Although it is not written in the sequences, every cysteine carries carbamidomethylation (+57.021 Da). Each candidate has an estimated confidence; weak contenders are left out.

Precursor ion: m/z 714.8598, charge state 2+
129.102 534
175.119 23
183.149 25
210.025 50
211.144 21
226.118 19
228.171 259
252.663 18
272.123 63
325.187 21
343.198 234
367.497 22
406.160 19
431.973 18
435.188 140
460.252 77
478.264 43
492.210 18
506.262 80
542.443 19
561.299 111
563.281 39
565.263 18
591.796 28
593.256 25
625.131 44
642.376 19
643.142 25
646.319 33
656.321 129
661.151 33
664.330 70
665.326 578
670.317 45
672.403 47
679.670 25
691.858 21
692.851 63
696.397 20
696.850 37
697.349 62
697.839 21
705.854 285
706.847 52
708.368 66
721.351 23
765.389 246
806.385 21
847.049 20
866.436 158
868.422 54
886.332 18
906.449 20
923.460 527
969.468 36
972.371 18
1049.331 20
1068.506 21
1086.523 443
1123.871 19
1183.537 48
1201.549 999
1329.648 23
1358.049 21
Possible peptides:
  VKDYGTGFTGREV (0.99)
Modifications: none | Molecular formula: C63H97N17O21 | Monoisotopic mass: 1427.7045 Da | Precursor error: +0.4 ppm | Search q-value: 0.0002 | Protein match: Conserved domain protein (cbdbA688, A0A916KM89) | Residues: 116-128 | Organism: Dehalococcoides mccartyi | Measured neutral mass: 1427.705 Da
Peak labels: y11 (1201.549), y12^2 (665.326), y9 (923.460), y10 (1086.523), parent-18^2 (705.854), b2 (228.171), y7 (765.389), b3 (343.198), y8 (866.436), b12^2 (656.321), y5 (561.299), b4 (506.262), y4 (460.252), b6 (664.330), y6 (708.368), b8 (868.422), y11-18 (1183.537), a4 (478.264), b5 (563.281), b9 (969.468), b6-18 (646.319), b11^2 (591.796), y12 (1329.648), b7 (721.351), b2-17 (211.144), y10-18 (1068.506), b3-18 (325.187)

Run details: Species: Dehalococcoides mccartyi CBDB1. Experimental condition: strain: CBDB1; material: cells; medium: carbonate-buffered synthetic medium with acetate, hydrogen and 1,2,3-trichlorobenzene. Cleavage enzyme: trypsin.